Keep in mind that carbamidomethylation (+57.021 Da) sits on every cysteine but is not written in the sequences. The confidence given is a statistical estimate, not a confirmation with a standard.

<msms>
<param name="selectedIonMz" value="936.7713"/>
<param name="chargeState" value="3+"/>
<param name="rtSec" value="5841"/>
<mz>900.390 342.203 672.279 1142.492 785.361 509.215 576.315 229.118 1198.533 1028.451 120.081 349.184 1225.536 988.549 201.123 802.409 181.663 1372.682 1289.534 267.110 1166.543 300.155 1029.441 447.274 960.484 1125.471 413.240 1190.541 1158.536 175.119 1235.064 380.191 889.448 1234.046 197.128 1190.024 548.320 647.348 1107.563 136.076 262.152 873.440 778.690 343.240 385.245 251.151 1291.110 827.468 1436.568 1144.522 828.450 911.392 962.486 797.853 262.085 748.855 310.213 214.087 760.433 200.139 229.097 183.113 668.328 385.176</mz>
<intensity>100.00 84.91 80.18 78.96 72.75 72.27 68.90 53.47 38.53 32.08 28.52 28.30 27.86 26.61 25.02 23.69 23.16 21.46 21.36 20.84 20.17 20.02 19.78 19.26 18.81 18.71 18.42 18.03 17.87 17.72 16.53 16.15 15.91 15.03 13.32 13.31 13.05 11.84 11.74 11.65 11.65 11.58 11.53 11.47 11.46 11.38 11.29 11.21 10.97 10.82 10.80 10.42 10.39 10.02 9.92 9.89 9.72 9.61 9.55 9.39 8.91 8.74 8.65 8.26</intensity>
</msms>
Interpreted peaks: y1 +R 175.12 | y2 +S 262.15 | y3 +S 349.18 | y4 +C 509.22 | y5 +Y 672.28 | y6 +L 785.36 | y7 +D 900.39 | y8 +Q 1028.45 | y9 +N 1142.49 | y10 +M[Oxidation] 1289.53 | y20^2 1198.53 | y21^2 +A 1234.05 | b2 +LD 229.12 | b3 +L 342.20 | b4 +A 413.24 | b9 988.55 | y9-NH3 1125.47 | y20-CH4SO^2 1166.54 | y20-NH3^2 1190.02 | y21-NH3^2 1225.54 | a2 201.12 | a4 385.25 | internal-PV 197.13 | internal-LH 251.15 | internal-M[Oxidation]N 262.09 | internal-HE 267.11 | internal-DLA 300.16 | internal-PVL 310.21 | internal-LHE 380.19 | internal-PESA 385.18 | internal-PVLH 447.27 | internal-PVLHE 576.32 | imm F 120.08 | imm Y 136.08
Peptide: LDLAPVLHEPESAFM[Oxidation]NQDLYCSSR [99%]
Calculated monoisotopic mass: 2807.2895 Da
Error: +0.9 ppm
Intensity explained: 74%
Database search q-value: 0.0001
Source protein: Glutamate synthase [NADPH] large chain (gltB, P96218)
Organism: Mycobacterium tuberculosis
Order not shown by the fragments: L1-D2, P5-E9, P10-F14

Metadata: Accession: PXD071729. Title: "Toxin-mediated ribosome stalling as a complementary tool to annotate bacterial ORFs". Species: Mycobacterium tuberculosis H37Rv. Digested with trypsin. Recorded on Orbitrap Eclipse.